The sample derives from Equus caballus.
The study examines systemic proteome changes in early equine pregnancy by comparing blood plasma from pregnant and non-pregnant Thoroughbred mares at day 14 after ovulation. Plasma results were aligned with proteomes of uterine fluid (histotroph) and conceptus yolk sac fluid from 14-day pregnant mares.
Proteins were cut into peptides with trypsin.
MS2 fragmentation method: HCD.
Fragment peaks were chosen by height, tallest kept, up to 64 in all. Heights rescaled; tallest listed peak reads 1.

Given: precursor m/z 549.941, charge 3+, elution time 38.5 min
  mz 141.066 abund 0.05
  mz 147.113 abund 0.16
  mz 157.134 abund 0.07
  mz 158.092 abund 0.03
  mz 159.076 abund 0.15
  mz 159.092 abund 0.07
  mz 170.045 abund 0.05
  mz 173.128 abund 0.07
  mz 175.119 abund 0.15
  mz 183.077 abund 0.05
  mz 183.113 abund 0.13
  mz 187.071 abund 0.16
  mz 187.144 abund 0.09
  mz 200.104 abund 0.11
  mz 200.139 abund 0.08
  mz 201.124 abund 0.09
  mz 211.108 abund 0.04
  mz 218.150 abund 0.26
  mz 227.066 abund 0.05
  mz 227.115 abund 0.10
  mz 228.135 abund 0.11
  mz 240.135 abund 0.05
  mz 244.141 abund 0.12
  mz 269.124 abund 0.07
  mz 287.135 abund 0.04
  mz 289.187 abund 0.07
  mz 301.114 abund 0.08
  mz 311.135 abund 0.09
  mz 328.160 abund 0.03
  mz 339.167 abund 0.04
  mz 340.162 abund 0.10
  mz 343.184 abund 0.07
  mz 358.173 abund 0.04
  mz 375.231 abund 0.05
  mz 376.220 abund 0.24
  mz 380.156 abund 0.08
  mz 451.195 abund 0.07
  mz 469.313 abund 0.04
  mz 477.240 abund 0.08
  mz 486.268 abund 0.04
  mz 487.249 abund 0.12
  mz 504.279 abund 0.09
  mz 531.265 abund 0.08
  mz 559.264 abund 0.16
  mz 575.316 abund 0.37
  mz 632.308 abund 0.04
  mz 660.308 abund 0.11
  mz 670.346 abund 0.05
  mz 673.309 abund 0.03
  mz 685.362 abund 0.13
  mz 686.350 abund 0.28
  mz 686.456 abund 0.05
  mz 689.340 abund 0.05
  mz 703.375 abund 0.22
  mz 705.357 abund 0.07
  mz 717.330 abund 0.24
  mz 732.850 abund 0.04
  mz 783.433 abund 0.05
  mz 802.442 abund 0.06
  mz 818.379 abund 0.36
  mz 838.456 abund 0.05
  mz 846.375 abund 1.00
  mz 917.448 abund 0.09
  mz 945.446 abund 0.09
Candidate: SRWETGEVQAQSAAK (0.99)
Elemental formula: C69H110N22O25 | Calculated monoisotopic mass: 1646.8012 Da | Explained intensity: 76% | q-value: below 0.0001 | Measured neutral mass: 1646.801 Da | Stretches of unproven order: S1-R2, W3-E4
Peak annotations: 147.113 (y1), 218.150 (y2), 289.187 (y3), 376.220 (y4), 504.279 (y5), 575.316 (y6), 703.375 (y7), 802.442 (y8), 244.141 (b2), 559.264 (b4), 660.308 (b5), 717.330 (b6), 846.375 (b7), 945.446 (b8), 200.139 (y2-H2O), 201.124 (y2-NH3), 486.268 (y5-H2O), 487.249 (y5-NH3), 685.362 (y7-H2O), 686.350 (y7-NH3), 343.184 (y7-H2O^2+), 227.115 (b2-NH3), 531.265 (a4), 689.340 (a6), 818.379 (a7), 917.448 (a8), 141.066 (int. TG-H2O), 159.076 (int. TG), 187.071 (int. GE), 200.104 (int. QA), 228.135 (int. VQ), 269.124 (int. AQS-H2O), 287.135 (int. AQS), 328.160 (int. QAQ), 358.173 (int. AQSA), 159.092 (Imm-W)